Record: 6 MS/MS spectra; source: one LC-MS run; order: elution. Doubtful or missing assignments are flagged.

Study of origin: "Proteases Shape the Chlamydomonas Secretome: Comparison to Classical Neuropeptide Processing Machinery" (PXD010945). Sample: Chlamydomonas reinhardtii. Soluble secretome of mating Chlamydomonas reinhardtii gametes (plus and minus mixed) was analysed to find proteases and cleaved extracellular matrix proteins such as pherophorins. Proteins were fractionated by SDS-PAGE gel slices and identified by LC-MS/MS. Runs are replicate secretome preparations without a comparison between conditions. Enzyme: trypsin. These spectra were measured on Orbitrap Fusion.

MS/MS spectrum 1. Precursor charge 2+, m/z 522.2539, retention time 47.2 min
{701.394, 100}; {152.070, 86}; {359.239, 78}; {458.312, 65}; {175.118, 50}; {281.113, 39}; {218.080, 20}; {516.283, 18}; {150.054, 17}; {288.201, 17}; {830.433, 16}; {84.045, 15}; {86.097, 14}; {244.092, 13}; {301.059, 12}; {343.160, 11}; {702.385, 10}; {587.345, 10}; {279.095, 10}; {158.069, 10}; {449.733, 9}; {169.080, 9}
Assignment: no peptide assigned

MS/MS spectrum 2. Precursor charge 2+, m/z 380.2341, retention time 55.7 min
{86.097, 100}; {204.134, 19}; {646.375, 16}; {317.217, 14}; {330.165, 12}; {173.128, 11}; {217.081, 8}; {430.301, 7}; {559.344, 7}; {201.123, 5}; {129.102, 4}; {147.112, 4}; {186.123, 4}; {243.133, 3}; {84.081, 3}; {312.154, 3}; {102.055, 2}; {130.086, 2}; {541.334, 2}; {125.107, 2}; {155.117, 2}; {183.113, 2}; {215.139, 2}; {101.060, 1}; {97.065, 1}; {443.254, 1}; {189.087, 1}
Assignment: LSELLGK (90%)
Annotation: 84.081 (immonium K-NH3), 86.097 (immonium L/I), 102.055 (immonium E), 129.102 (y1-H2O), 130.086 (y1-NH3), 147.112 (y1), 173.128 (a2), 183.113 (b2-H2O), 186.123 (y2-H2O), 189.087 (internal SE-CO), 201.123 (b2), 204.134 (y2), 215.139 (internal EL-CO), 217.081 (internal SE), 243.133 (internal EL), 312.154 (b3-H2O), 317.217 (y3), 330.165 (b3), 430.301 (y4), 443.254 (b4), 541.334 (y5-H2O), 559.344 (y5), 646.375 (y6)

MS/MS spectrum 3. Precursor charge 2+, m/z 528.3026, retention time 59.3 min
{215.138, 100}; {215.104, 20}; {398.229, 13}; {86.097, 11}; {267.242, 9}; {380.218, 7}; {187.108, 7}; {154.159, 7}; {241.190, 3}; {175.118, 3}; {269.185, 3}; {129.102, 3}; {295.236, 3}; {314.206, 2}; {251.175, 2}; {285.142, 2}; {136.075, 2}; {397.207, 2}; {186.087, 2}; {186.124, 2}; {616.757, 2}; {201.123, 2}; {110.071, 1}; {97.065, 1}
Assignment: not identified

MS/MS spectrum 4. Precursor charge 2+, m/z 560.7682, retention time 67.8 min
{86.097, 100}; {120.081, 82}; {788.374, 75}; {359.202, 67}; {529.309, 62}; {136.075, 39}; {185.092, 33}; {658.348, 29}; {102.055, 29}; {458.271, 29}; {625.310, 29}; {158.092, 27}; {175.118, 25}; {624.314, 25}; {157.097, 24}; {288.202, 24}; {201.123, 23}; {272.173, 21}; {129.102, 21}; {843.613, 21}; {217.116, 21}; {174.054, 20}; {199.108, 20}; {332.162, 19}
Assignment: no reliable match

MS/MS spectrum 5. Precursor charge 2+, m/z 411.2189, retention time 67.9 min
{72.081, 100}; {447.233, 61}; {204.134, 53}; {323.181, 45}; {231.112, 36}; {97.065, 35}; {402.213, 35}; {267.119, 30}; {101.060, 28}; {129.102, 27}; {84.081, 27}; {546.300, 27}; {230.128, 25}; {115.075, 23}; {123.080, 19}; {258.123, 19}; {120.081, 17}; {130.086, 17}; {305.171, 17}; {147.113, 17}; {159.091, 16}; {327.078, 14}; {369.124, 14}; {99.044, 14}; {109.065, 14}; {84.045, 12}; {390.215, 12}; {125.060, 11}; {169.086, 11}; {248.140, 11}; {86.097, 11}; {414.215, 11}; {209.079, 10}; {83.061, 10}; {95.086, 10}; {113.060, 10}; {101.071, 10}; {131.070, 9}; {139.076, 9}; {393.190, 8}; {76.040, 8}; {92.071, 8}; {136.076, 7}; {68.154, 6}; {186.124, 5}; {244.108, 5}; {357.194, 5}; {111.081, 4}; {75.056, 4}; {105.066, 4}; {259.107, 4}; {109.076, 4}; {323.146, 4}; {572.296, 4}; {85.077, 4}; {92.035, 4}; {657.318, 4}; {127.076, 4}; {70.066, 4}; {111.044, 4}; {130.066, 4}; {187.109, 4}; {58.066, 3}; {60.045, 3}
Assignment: QFVGWGK (90%)
Annotation: 72.081 (immonium V), 84.045 (immonium Q-NH3), 84.081 (immonium K-NH3), 101.071 (a1), 120.081 (immonium F), 129.102 (y1-H2O), 130.086 (y1-NH3), 147.113 (y1), 159.091 (immonium W), 186.124 (y2-H2O), 187.109 (y2-NH3), 204.134 (y2), 244.108 (internal GW), 248.140 (a2), 258.123 (b2-H2O), 259.107 (b2-NH3), 357.194 (b3-H2O), 390.215 (y3), 402.213 (prec-H2O 2+), 414.215 (b4-H2O), 447.233 (y4), 546.300 (y5), 657.318 (b6-H2O)

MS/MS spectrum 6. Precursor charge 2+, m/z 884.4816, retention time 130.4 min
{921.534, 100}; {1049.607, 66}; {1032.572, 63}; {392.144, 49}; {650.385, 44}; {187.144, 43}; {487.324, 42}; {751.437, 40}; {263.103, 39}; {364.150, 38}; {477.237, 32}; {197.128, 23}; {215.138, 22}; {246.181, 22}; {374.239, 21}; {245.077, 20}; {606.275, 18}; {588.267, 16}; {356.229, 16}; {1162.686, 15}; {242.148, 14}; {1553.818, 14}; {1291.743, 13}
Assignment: unidentified